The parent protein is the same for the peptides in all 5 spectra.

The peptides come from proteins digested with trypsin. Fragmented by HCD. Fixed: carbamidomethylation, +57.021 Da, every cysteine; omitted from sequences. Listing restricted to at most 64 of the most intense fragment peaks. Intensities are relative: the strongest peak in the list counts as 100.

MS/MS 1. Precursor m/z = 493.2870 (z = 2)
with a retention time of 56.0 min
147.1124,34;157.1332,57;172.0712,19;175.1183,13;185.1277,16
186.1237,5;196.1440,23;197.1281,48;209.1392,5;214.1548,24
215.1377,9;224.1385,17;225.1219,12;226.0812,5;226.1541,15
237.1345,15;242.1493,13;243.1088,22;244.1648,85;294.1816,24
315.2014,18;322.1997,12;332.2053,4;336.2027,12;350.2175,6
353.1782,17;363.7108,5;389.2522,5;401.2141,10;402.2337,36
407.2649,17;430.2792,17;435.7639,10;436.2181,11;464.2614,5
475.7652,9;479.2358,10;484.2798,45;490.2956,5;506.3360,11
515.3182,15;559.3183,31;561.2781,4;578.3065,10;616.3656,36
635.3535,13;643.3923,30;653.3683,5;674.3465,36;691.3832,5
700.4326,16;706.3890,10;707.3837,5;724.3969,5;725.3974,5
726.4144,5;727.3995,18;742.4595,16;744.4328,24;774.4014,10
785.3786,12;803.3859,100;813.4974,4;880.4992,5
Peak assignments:
- 147.1124: y1
- 244.1648: y2
- 315.2014: y3
- 402.2337: y4
- 515.3182: y5
- 616.3656: y6
- 242.1493: b2
- 226.1541: y2-H2O
- 726.4144: y7-H2O
- 727.3995: y7-NH3
- 363.7108: y7-H2O 2+
- 224.1385: b2-H2O
- 225.1219: b2-NH3
- 353.1782: b3-NH3
- 724.3969: b7-H2O
- 214.1548: a2
- 484.2798: precursor-H2O 2+
Plausible peptides:
1) QLQTLSAPK: 99%

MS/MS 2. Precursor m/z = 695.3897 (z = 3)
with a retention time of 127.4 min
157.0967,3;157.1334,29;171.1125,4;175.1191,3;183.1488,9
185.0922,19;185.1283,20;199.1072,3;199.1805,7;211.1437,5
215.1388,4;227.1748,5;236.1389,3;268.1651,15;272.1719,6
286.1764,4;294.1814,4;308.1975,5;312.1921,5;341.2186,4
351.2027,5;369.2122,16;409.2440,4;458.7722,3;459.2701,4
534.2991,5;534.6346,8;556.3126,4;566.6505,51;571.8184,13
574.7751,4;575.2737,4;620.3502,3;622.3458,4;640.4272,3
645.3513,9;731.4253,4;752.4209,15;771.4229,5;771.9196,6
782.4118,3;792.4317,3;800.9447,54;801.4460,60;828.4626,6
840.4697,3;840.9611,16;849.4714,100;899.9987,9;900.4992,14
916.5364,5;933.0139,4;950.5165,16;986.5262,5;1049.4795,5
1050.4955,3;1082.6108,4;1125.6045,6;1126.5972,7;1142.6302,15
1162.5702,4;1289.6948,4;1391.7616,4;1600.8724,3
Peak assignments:
- 175.1191: y1
- 272.1719: y2
- 640.4272: y5
- 916.5364: y7
- 458.7722: y7 2+
- 1142.6302: y9
- 571.8184: y9 2+
- 1289.6948: y10
- 645.3513: y10 2+
- 752.4209: y12 2+
- 1600.8724: y13
- 800.9447: y13 2+
- 849.4714: y14 2+
- 899.9987: y15 2+
- 950.5165: y16 2+
- 185.1283: b2
- 286.1764: b3
- 1125.6045: y9-NH3
- 792.4317: y13-NH3 2+
- 840.4697: y14-H2O 2+
- 840.9611: y14-NH3 2+
- 268.1651: b3-H2O
- 369.2122: b4-H2O
- 157.1334: a2
- 171.1125: internal TP-CO
- 183.1488: internal PL-CO
- 199.1072: internal TP
- 211.1437: internal PL
- 215.1388: internal LT
- 294.1814: internal PLT-H2O
- 308.1975: internal PPL
- 312.1921: internal PLT
- 409.2440: internal TPPL
- 556.3126: internal PPLTF
- 801.4460: y13 2+ isotope
- 900.4992: y15 2+ isotope
Plausible peptides:
1) ALTTPPLTFPEFEVLRPR: 99%

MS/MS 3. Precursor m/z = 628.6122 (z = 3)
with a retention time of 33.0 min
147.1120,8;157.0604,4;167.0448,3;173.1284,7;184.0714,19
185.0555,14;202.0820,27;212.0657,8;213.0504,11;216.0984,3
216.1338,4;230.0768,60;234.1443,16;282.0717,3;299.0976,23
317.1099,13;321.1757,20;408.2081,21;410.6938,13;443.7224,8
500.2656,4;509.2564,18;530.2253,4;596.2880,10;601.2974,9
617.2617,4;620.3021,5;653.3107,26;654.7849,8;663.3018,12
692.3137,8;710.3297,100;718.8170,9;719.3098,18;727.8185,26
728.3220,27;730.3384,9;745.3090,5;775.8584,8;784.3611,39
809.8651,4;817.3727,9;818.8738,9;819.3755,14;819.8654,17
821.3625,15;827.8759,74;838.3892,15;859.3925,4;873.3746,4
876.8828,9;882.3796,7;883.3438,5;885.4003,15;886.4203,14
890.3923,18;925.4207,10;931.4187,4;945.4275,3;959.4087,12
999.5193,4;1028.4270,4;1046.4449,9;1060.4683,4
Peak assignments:
- 147.1120: y1
- 234.1443: y2
- 321.1757: y3
- 408.2081: y4
- 509.2564: y5
- 596.2880: y6
- 653.3107: y7
- 710.3297: y8
- 838.3892: y9
- 925.4207: y10
- 663.3018: y13 2+
- 727.8185: y14 2+
- 784.3611: y15 2+
- 827.8759: y16 2+
- 885.4003: y17 2+
- 230.0768: b2
- 317.1099: b3
- 959.4087: b8
- 1046.4449: b9
- 216.1338: y2-H2O
- 692.3137: y8-H2O
- 821.3625: y9-NH3
- 410.6938: y9-H2O 2+
- 654.7849: y13-NH3 2+
- 718.8170: y14-H2O 2+
- 719.3098: y14-NH3 2+
- 775.8584: y15-NH3 2+
- 818.8738: y16-H2O 2+
- 819.3755: y16-NH3 2+
- 876.8828: y17-NH3 2+
- 212.0657: b2-H2O
- 213.0504: b2-NH3
- 299.0976: b3-H2O
- 1028.4270: b9-H2O
- 202.0820: a2
- 216.0984: internal SQ
- 728.3220: y14 2+ isotope
Plausible peptides:
1) NDSIERDESQGGSTSSSK: 99%

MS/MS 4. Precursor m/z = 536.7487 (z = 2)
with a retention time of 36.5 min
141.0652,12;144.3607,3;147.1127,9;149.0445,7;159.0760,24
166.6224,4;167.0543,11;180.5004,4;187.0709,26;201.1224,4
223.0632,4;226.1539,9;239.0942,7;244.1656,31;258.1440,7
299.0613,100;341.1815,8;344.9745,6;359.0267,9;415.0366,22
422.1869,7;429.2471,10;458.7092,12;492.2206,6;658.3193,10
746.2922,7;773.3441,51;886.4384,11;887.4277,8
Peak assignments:
- 147.1127: y1
- 244.1656: y2
- 429.2471: y4
- 658.3193: y6
- 773.3441: y7
- 886.4384: y8
- 187.0709: b2
- 226.1539: y2-H2O
- 341.1815: y3-NH3
- 159.0760: a2
Plausible peptides:
1) GEIDNDANPK: 99%

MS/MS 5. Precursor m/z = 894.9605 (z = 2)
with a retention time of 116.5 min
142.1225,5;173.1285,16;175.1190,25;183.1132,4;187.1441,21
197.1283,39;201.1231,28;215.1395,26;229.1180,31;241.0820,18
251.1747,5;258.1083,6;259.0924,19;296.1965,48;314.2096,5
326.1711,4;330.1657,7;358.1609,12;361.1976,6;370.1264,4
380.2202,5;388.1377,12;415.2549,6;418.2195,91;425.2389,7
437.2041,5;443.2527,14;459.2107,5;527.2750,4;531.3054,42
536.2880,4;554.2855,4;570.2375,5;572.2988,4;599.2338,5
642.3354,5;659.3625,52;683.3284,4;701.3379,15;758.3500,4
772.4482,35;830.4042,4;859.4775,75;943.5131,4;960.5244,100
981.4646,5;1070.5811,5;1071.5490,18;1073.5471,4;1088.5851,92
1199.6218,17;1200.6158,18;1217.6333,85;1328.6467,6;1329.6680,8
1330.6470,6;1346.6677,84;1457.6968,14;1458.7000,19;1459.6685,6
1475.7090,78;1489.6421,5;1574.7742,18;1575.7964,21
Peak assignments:
- 175.1190: y1
- 361.1976: y2
- 418.2195: y3
- 531.3054: y4
- 659.3625: y5
- 772.4482: y6
- 859.4775: y7
- 960.5244: y8
- 1088.5851: y9
- 1217.6333: y10
- 1346.6677: y11
- 1475.7090: y12
- 1574.7742: y13
- 215.1395: b2
- 314.2096: b3
- 443.2527: b4
- 572.2988: b5
- 701.3379: b6
- 642.3354: y5-NH3
- 943.5131: y8-NH3
- 1070.5811: y9-H2O
- 1071.5490: y9-NH3
- 536.2880: y9-NH3 2+
- 1199.6218: y10-H2O
- 1200.6158: y10-NH3
- 1328.6467: y11-H2O
- 1457.6968: y12-H2O
- 1458.7000: y12-NH3
- 197.1283: b2-H2O
- 296.1965: b3-H2O
- 425.2389: b4-H2O
- 554.2855: b5-H2O
- 683.3284: b6-H2O
- 187.1441: a2
- 415.2549: a4
- 173.1285: internal TV-CO
- 183.1132: internal TV-H2O
- 201.1231: internal TV
- 229.1180: internal VE
- 241.0820: internal EE-H2O
- 258.1083: internal EQ
- 259.0924: internal EE
- 330.1657: internal TVE
- 358.1609: internal VEE
- 370.1264: internal EEE-H2O
- 388.1377: internal EEE
- 459.2107: internal TVEE
Plausible peptides:
1) LTVEEEQTSLQLGWR: 99%

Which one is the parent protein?
Outer membrane protein beta-barrel domain-containing protein (Bd3226, Q6MID6, Bdellovibrio bacteriovorus).

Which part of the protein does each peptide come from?
QLQTLSAPK (90-98), ALTTPPLTFPEFEVLRPR (121-138), NDSIERDESQGGSTSSSK (148-165), GEIDNDANPK (278-287), LTVEEEQTSLQLGWR (288-302).

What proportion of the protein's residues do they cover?
Coverage: 70 of 305 residues, 23%.